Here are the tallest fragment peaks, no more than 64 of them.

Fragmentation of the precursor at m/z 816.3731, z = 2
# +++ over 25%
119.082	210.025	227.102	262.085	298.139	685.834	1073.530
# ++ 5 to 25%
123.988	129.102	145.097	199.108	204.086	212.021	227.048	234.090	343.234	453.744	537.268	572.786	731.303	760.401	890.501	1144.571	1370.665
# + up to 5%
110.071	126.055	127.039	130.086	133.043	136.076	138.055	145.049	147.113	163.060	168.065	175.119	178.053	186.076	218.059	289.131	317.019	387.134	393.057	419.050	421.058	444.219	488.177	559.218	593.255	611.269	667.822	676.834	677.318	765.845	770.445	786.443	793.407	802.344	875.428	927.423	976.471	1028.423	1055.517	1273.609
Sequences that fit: {"TC[Carbamidomethyl]PEAPTDEC[Carbamidomethyl]KPVK": "99%"}
Modified residues: carbamidomethylation on C2 and carbamidomethylation on C10
Chemical formula: C67H110N18O25S2
Explained intensity: 43%
Bonds covered: 10 of 13
Protein's organism: Homo sapiens
Residues the ladder does not order: E9-K11, P12-V13
Explained peaks: y9 1073.530, PEA internal 298.139, y12^2+ 685.834, b2 262.085, y12 1370.665, y10 1144.571, y10^2+ 572.786, y3 343.234, PTDEC[Carbamidomethyl]K internal 731.303, a2 234.090, y1-H2O 129.102, y6 760.401, y9^2+ 537.268, y1 147.113, y11 1273.609, b4 488.177, b5 559.218, y7 875.428, imm C(cam) 133.043, PEAPTD internal 611.269, y12-NH3^2+ 677.318, y12-H2O^2+ 676.834, y8 976.471, y13^2+ 765.845, C[Carbamidomethyl]PE internal 387.134, y1-NH3 130.086, y9-H2O 1055.517

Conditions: Material from Homo sapiens was analysed. Frag. method: HCD.